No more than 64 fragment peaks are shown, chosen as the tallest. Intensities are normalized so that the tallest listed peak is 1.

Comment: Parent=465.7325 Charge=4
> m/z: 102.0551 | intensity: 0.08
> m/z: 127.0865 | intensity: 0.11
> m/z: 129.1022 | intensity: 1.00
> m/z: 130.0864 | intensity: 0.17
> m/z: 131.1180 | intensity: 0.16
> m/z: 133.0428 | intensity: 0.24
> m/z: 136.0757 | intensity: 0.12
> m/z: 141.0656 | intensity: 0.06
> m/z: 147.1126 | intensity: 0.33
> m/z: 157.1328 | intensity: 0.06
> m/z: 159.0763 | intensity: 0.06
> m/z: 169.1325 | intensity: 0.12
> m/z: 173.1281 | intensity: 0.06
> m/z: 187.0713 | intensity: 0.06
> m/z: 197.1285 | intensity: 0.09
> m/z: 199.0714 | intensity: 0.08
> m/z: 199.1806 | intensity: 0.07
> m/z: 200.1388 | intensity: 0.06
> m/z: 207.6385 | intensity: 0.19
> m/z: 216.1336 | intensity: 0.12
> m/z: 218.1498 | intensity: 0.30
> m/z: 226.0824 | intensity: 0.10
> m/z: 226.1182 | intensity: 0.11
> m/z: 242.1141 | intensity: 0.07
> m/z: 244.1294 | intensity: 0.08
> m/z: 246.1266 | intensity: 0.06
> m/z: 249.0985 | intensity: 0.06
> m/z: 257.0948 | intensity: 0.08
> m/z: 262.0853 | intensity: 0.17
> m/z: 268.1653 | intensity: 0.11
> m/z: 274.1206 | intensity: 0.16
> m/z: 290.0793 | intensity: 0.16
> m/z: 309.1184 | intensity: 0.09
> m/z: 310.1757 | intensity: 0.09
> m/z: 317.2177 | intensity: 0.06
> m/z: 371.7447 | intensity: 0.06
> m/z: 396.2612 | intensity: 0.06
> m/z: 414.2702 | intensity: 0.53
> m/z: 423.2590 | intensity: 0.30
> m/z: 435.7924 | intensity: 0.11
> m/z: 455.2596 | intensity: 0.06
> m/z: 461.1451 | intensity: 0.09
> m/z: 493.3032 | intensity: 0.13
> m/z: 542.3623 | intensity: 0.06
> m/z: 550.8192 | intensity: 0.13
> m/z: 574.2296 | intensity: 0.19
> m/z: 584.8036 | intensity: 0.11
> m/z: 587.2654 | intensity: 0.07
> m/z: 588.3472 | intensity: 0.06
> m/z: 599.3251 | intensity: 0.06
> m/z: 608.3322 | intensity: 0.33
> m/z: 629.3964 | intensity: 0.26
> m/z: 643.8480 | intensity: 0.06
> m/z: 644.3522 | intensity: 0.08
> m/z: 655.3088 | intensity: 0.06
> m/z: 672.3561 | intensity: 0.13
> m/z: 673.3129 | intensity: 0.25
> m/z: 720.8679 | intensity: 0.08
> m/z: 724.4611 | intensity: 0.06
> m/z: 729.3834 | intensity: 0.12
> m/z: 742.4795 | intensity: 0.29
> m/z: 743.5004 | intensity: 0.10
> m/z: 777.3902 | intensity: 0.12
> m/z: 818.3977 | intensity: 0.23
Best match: IC[+57.0215]ENGADDDKLSKPVAK (confident)
Modified residues: carbamidomethylation on C2
Elemental formula: C77H130N22O29S
Intensity explained: 71%
Cleavages seen: 15 of 16
Protein match: Uncharacterized protein C6orf132 (C6orf132, Q5T0Z8)
Organism: Homo sapiens
Order not shown by the fragments: I1-C2
Peak assignments: immonium E = 102.0551 | y1-H2O = 129.1022 | y1-NH3 = 130.0864 | immonium C(cam) = 133.0428 | y1 = 147.1126 | int. AD-CO = 159.0763 | int. PV-CO = 169.1325 | int. AD = 187.0713 | int. PV = 197.1285 | y2-H2O = 200.1388 | y4++ = 207.6385 | int. SK = 216.1336 | y2 = 218.1498 | int. DK = 244.1294 | a2 = 246.1266 | int. C[+57.0215]E-CO = 262.0853 | int. PVA = 268.1653 | b2 = 274.1206 | int. C[+57.0215]E = 290.0793 | y3 = 317.2177 | y7++ = 371.7447 | y4-H2O = 396.2612 | y4 = 414.2702 | y8++ = 435.7924 | int. C[+57.0215]ENG = 461.1451 | y9++ = 493.3032 | y5 = 542.3623 | y10++ = 550.8192 | b5 = 574.2296 | y11-H2O++ = 599.3251 | y11++ = 608.3322 | y6 = 629.3964 | y12++ = 643.8480 | y12++ isotope = 644.3522 | y13++ = 672.3561 | y14-NH3++ = 720.8679 | y7-H2O = 724.4611 | y14++ = 729.3834 | y7 = 742.4795

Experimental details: Organism: Homo sapiens. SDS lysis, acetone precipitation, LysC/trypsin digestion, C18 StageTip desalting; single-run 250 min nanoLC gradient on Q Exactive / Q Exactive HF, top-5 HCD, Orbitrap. Conditions of this sample: material: cell line; strain: PEO4. Digest: trypsin. Fragmentation = HCD.